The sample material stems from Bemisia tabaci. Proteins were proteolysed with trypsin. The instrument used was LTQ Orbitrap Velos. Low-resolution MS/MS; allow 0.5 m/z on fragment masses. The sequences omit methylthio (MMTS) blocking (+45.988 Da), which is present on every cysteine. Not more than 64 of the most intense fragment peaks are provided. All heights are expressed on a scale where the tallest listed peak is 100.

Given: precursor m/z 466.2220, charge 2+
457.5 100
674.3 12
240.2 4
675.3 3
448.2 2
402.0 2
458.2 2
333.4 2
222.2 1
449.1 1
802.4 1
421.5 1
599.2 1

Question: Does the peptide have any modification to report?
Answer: No modifications to list.

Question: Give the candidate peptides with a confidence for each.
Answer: EKPEDGEK, secure, 99%

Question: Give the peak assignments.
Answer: 448.2 (y4+); 674.3 (y6+); 402.0 (y7++); 599.2 (b5+); 240.2 (b2-H2O+); 457.5 (precursor-H2O++); 675.3 (y6+ isotope)